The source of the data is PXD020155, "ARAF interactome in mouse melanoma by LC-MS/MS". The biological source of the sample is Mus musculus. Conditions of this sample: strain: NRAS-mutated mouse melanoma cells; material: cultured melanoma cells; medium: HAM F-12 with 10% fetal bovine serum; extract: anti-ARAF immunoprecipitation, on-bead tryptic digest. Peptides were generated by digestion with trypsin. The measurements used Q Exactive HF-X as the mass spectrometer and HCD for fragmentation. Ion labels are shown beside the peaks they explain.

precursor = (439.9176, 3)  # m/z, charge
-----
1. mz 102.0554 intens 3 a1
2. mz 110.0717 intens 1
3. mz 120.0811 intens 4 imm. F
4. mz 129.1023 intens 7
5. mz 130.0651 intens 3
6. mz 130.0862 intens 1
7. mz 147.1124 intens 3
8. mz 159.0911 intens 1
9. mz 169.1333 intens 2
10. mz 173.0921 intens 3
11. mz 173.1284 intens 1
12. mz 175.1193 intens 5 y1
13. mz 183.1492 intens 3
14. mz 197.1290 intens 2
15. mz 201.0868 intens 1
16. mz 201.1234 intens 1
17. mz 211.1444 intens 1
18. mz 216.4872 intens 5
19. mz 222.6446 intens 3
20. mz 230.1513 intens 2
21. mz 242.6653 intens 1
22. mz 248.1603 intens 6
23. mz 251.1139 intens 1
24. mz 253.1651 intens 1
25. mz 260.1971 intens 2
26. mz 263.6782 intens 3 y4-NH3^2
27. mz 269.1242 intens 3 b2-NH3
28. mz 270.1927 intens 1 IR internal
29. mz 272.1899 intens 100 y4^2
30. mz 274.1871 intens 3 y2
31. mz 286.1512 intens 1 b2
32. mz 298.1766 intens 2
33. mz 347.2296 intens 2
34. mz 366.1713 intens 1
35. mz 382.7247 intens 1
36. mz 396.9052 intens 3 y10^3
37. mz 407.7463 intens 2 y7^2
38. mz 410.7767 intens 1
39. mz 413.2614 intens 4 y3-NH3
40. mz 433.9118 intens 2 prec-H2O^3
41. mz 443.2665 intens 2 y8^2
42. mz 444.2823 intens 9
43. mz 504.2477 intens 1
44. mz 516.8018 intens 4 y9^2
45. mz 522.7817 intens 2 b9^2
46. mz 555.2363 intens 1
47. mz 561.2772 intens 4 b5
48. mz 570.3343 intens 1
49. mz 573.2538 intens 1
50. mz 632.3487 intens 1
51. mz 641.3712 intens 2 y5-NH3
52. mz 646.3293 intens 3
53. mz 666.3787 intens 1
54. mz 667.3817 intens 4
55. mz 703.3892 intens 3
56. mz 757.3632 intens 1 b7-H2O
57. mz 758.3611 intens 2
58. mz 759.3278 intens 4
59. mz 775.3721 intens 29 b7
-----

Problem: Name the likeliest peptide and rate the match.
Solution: ERFAGVDIRVR (99%)
Likely also present: AEDKEWIPVTK (3+), giving y1 (147.1124), b2 (201.0868), y2 (248.1603), y3 (347.2296), y4 (444.2823), b5 (573.2538), b6 (759.3278)